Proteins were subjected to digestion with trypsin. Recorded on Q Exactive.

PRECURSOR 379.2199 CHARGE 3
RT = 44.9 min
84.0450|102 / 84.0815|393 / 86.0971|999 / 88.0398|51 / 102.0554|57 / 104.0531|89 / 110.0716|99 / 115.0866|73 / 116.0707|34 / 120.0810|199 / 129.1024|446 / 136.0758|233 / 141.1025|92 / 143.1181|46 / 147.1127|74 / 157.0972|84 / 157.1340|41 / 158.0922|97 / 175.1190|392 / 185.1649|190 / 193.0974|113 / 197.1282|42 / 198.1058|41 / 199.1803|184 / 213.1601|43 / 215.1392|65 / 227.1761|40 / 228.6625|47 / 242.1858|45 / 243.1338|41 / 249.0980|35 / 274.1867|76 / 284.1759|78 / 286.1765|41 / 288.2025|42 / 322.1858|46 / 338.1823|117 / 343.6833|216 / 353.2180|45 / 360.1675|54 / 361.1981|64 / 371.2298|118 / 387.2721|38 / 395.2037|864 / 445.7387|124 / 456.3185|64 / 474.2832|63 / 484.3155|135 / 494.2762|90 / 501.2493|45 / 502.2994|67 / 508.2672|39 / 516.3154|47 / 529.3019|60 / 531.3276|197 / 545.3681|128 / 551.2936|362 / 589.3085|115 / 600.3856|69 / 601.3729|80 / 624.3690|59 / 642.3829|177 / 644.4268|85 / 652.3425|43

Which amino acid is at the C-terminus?
That is arginine (R).

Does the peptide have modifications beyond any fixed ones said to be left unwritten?
None.

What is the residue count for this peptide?
Length: 10 residues.

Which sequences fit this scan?
KLEITGVGYR - 0.99

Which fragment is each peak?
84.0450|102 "E-H2O immonium" / 84.0815|393 "K-NH3 immonium" / 86.0971|999 "L/I immonium" / 88.0398|51 "unknown" / 102.0554|57 "E immonium" / 104.0531|89 "unknown" / 110.0716|99 "unknown" / 115.0866|73 "unknown" / 116.0707|34 "unknown" / 120.0810|199 "unknown" / 129.1024|446 "int(GV-CO)" / 136.0758|233 "Y immonium" / 141.1025|92 "unknown" / 143.1181|46 "unknown" / 147.1127|74 "unknown" / 157.0972|84 "int(GV)" / 157.1340|41 "unknown" / 158.0922|97 "y1-NH3" / 175.1190|392 "y1" / 185.1649|190 "unknown" / 193.0974|113 "unknown" / 197.1282|42 "int(IT-H2O)" / 198.1058|41 "y3 2+" / 199.1803|184 "unknown" / 213.1601|43 "unknown" / 215.1392|65 "int(IT)" / 227.1761|40 "unknown" / 228.6625|47 "unknown" / 242.1858|45 "b2" / 243.1338|41 "int(LE)" / 249.0980|35 "unknown" / 274.1867|76 "unknown" / 284.1759|78 "b5-H2O 2+" / 286.1765|41 "unknown" / 288.2025|42 "unknown" / 322.1858|46 "unknown" / 338.1823|117 "y2" / 343.6833|216 "unknown" / 353.2180|45 "b3-H2O" / 360.1675|54 "unknown" / 361.1981|64 "unknown" / 371.2298|118 "b3" / 387.2721|38 "unknown" / 395.2037|864 "y3" / 445.7387|124 "unknown" / 456.3185|64 "a4" / 474.2832|63 "unknown" / 484.3155|135 "b4" / 494.2762|90 "y4" / 501.2493|45 "unknown" / 502.2994|67 "unknown" / 508.2672|39 "unknown" / 516.3154|47 "unknown" / 529.3019|60 "unknown" / 531.3276|197 "unknown" / 545.3681|128 "unknown" / 551.2936|362 "y5" / 589.3085|115 "unknown" / 600.3856|69 "unknown" / 601.3729|80 "unknown" / 624.3690|59 "b6-H2O" / 642.3829|177 "b6" / 644.4268|85 "unknown" / 652.3425|43 "y6"

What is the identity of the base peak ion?
Ion: L/I immonium. m/z: 86.0971. Corresponds to the immonium ion of leucine or isoleucine.